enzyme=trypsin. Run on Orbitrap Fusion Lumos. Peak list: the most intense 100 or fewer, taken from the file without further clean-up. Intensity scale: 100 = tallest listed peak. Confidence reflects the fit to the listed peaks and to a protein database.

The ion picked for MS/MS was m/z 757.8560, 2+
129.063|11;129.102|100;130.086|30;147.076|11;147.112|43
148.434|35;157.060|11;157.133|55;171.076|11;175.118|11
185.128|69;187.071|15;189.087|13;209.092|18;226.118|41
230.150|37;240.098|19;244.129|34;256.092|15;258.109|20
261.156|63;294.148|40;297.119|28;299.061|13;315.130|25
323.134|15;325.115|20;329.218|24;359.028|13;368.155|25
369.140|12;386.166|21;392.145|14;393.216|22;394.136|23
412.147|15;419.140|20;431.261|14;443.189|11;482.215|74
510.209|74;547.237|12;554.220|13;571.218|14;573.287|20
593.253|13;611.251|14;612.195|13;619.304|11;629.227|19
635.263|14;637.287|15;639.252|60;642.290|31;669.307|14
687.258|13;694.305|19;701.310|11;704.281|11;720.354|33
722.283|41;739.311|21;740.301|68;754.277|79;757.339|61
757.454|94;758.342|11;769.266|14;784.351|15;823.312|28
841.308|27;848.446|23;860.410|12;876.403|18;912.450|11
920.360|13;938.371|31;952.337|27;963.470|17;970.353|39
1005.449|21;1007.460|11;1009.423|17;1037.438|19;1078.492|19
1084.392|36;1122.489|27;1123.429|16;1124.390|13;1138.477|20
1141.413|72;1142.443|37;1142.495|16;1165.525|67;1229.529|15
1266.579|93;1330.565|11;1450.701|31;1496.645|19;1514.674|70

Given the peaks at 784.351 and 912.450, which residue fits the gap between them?
Measured gap 128.099 versus residue mass 128.095: a match to lysine (K).

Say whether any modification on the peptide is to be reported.
Yes. To report: oxidation on M12.

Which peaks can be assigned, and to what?
147.112 = y1 | 294.148 = y2 | 393.216 = y3 | 637.287 = y5 | 784.351 = y6 | 912.450 = y7 | 1142.495 = y9 | 1229.529 = y10 | 1330.565 = y11 | 701.310 = y12^2 | 185.128 = b2 | 1007.460 = b9 | 1122.489 = b10 | 129.102 = y1-H2O | 130.086 = y1-NH3 | 230.150 = y2-CH4SO | 329.218 = y3-CH4SO | 573.287 = y5-CH4SO | 720.354 = y6-CH4SO | 848.446 = y7-CH4SO | 963.470 = y8-CH4SO | 1165.525 = y10-CH4SO | 1266.579 = y11-CH4SO | 669.307 = y12-CH4SO^2 | 860.410 = b8-H2O | 157.133 = a2

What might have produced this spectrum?
- LATSDDKFEDVM[+15.9949]K, 99%

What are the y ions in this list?
y1, y2, y3, y5, y6, y7, y9, y10, y11 and y12.

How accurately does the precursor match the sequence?
m/z calculated: 757.8558. Resulting error: +0.3 ppm.

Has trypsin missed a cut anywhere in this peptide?
The peptide has 1, after K7.

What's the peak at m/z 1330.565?
m/z 1330.565 represents y11, namely the last 11 residues (TSDDKFEDVMK), charge 1+.